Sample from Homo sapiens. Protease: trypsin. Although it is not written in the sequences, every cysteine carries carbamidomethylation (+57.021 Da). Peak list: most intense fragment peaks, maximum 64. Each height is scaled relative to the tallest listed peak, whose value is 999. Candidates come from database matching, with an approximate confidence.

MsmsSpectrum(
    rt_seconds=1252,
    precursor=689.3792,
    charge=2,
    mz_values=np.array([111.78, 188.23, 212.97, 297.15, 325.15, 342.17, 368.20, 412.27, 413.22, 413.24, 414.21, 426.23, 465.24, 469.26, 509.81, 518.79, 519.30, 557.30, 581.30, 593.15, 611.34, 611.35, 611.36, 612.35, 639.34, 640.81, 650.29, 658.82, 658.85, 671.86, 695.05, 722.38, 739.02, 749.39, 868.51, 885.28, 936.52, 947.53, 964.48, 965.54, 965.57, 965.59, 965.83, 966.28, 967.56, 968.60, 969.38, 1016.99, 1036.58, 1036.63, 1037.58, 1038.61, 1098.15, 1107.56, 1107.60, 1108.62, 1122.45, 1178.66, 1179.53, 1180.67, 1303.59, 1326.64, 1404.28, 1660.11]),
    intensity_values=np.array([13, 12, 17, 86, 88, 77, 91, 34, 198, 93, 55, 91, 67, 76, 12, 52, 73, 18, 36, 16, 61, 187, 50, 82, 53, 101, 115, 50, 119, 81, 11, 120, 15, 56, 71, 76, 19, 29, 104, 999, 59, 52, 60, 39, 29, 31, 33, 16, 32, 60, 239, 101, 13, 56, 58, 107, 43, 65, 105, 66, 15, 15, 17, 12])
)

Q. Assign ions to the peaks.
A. 611.35 y6; 868.51 y9 +ASV; 965.54 y10 +P; 1036.58 y11 +A; 518.79 y11 2+; 1107.60 y12 +A; 1178.66 y13 +A; 342.17 b4; 413.22 b5 +A; 581.30 b7 +PA; 426.23 y4-NH3; 947.53 y10-H2O; 325.15 b4-NH3; 749.39 b9-H2O; 465.24 int(PAQAP)

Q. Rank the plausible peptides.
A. AQAAAPASVPAQAPK
Reliability: 99%
Lower-ranked matches: none found

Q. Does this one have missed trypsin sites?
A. No, none.

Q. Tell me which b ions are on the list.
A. b4, b5 and b7.